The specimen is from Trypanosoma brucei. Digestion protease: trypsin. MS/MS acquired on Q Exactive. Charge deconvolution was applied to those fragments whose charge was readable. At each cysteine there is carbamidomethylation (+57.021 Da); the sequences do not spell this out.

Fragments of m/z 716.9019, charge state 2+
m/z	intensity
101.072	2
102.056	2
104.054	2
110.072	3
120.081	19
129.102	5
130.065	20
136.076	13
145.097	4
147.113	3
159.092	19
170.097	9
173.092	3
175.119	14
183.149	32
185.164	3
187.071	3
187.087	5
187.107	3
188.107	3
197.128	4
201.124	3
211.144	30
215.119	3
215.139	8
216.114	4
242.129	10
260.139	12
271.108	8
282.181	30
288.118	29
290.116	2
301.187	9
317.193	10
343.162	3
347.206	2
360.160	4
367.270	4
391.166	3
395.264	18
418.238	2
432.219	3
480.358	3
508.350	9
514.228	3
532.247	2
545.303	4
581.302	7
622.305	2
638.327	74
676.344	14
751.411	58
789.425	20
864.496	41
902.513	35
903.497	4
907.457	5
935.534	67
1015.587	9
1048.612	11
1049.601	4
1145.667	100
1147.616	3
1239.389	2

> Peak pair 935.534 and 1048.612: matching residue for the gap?
Delta = 113.078; match: leucine or isoleucine (L/I) (residue mass 113.084).

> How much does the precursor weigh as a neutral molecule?
The calculation (m/z − 1.00728) × 2 returns 1431.789 Da.

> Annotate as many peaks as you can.
136.076,imm Y
145.097,internal-AT-CO
159.092,imm W
173.092,internal-AT
175.119,y1
183.149,internal-PL-CO
211.144,internal-PL
260.139,a2
282.181,internal-PLA
347.206,y3
395.264,internal-PLAL
418.238,y4
508.350,internal-PLALL
581.302,y5
638.327,y6
751.411,y7
864.496,y8
935.534,y9
1048.612,y10
1145.667,y11

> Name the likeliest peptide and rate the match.
1. WTPLALLGYATAR (prob. 0.99)

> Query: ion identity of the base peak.
The signal at m/z 1145.667 corresponds to y11, namely the last 11 residues (PLALLGYATAR), charge 1+.

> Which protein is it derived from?
adenylate cyclase (Tb08.6H23.130, Q57U57), residues 773 to 785; number of other genes with the same peptide: 6.